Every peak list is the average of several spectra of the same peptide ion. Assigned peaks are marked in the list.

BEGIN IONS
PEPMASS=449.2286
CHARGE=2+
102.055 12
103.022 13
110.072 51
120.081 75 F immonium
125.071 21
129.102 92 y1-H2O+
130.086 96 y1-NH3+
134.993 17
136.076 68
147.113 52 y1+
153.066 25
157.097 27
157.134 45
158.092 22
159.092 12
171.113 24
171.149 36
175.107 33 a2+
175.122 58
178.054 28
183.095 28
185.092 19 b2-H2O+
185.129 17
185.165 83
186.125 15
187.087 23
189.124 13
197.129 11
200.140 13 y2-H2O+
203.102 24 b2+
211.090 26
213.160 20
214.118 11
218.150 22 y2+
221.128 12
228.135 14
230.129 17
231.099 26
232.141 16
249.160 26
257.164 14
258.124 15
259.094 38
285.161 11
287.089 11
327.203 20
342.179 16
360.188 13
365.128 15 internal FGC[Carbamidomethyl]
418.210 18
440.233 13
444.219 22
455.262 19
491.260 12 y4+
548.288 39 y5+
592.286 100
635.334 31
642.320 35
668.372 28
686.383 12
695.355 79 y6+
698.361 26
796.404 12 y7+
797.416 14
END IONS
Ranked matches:
1. TTFGC[Carbamidomethyl]IAK 99%
Modifications: carbamidomethylation on C5
Calculated mass: 896.4426 Da
Matched intensity: 31%
Bonds covered: 6 of 7
Order not shown by the fragments: C5-I6

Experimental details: Sample source (organism): Escherichia coli. The experiment used HCD for fragmentation.